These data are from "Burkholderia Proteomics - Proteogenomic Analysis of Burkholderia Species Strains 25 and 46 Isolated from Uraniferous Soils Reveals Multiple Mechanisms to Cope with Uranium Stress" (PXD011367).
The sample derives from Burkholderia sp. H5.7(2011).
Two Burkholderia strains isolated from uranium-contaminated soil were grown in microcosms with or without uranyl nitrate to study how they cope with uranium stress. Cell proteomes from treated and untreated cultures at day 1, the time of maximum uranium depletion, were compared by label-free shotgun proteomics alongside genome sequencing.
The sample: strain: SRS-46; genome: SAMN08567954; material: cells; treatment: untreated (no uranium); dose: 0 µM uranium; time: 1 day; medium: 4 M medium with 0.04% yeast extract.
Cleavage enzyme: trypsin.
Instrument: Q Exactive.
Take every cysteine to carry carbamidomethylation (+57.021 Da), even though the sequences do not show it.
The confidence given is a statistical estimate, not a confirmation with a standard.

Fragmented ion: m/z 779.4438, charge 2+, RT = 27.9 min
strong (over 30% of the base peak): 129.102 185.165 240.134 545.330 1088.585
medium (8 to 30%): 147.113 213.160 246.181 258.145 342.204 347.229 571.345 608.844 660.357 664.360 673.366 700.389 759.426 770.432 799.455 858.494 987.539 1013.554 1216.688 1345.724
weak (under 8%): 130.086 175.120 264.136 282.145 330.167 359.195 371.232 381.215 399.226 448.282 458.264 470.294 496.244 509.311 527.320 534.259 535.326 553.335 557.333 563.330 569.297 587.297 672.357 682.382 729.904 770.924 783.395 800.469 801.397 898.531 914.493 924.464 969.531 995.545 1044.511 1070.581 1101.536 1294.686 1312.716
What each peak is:
129.102	y1-H2O
130.086	y1-NH3
147.113	y1
185.165	a2
213.160	b2
240.134	int. EK-H2O
246.181	y2
258.145	int. EK
330.167	int. TEV
342.204	b3
347.229	y3
359.195	int. EKT
371.232	int. IEK
399.226	int. PTTV
448.282	y4
458.264	int. KTEV
470.294	b4
527.320	y5-H2O
545.330	y5
553.335	b5-H2O
571.345	b5
608.844	y11++
660.357	y6
664.360	y12-H2O++
673.366	y12++
682.382	b6-H2O
700.389	b6
729.904	y13++
759.426	y7
770.432	parent-H2O++
770.924	parent-NH3++
799.455	b7
858.494	y8
898.531	b8
969.531	y9-H2O
987.539	y9
995.545	b9-H2O
1013.554	b9
1070.581	y10-H2O
1088.585	y10
1216.688	y11
1294.686	b12-H2O
1312.716	b12
1345.724	y12
Proposed sequence: VIEKTEVVDPTTVK
Confidence: very strong
Mods: none
Backbone bonds with an ion: 13 of 13
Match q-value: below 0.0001
From protein: Glutathione-binding protein GsiB (DM43_1087, A0AA88YXM1)
Position in protein: 138-151